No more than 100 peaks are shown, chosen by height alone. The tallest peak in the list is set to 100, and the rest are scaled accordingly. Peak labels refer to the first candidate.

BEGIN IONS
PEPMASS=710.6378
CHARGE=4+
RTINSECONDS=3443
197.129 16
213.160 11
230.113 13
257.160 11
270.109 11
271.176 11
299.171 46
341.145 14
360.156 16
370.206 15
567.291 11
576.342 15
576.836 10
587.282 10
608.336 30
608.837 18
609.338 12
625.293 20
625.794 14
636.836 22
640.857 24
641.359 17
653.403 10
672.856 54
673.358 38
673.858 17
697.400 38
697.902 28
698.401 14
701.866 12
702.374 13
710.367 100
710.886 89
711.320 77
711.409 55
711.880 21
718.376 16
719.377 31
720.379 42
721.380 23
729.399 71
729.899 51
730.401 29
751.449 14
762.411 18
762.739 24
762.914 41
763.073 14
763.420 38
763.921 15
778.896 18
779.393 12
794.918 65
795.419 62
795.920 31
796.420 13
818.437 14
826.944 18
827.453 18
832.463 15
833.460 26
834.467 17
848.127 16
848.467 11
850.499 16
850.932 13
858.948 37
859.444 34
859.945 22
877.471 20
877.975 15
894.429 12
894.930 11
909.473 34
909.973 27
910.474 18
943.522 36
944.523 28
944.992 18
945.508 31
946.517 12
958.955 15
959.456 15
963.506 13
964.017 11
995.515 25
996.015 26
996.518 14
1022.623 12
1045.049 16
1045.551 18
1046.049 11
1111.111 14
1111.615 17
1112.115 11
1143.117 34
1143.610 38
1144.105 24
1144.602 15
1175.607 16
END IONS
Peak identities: 608.34 (y10²⁺) | 672.86 (y11²⁺ +E) | 729.40 (y12²⁺ +L) | 794.92 (y13²⁺ +M) | 858.95 (y14²⁺ +Q) | 909.47 (y15²⁺ +T) | 944.99 (y16²⁺ +A) | 995.52 (y17²⁺ +T) | 1045.05 (y18²⁺ +V) | 1143.12 (y20²⁺ +PV) | 762.41 (y20³⁺) | 299.17 (b3 +ANI) | 370.21 (b4 +A) | 751.45 (b8) | 640.86 (y11-CH4SO²⁺) | 697.40 (y12-CH4SO²⁺) | 826.94 (y14-CH4SO²⁺) | 877.47 (y15-CH4SO²⁺) | 1111.11 (y20-CH4SO²⁺) | 271.18 (a3) | 197.13 (PV internal) | 230.11 (TQ internal) | 257.16 (AGK internal) | 608.84 (y10²⁺ M+1) | 609.34 (y10²⁺ M+2) | 641.36 (y11-CH4SO²⁺ M+1) | 673.36 (y11²⁺ M+1) | 673.86 (y11²⁺ M+2) | 697.90 (y12-CH4SO²⁺ M+1) | 698.40 (y12-CH4SO²⁺ M+2) | 729.90 (y12²⁺ M+1) | 730.40 (y12²⁺ M+2) | 762.74 (y20³⁺ M+1) | 763.07 (y20³⁺ M+2) | 795.42 (y13²⁺ M+1) | 795.92 (y13²⁺ M+2) | 796.42 (y13²⁺ M+3) | 859.44 (y14²⁺ M+1) | 859.95 (y14²⁺ M+2) | 877.98 (y15-CH4SO²⁺ M+1) | 909.97 (y15²⁺ M+1) | 910.47 (y15²⁺ M+2) | 996.02 (y17²⁺ M+1) | 996.52 (y17²⁺ M+2) | 1045.55 (y18²⁺ M+1) | 1046.05 (y18²⁺ M+2) | 1111.62 (y20-CH4SO²⁺ M+1) | 1112.12 (y20-CH4SO²⁺ M+2) | 1143.61 (y20²⁺ M+1) | 1144.11 (y20²⁺ M+2) | 1144.60 (y20²⁺ M+3)
Interpretation: ANIAGKPVVTATQMLESM(+15.99)IKNPRPTR (prob. 0.90)
Mods: oxidation on M18
Formula: C121H211N37O37S2
Monoisotopic mass: 2838.5208 Da
Precursor error: +0.5 ppm
Species: Ectocarpus siliculosus
Residues whose order the peaks leave open: A1-I3, G5-K6, P7-V8, S17-R26

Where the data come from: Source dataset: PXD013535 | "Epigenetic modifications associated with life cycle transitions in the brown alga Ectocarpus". Sample species: Ectocarpus siliculosus. The proteins were cleaved with trypsin. Setup: Q Exactive HF-X, HCD.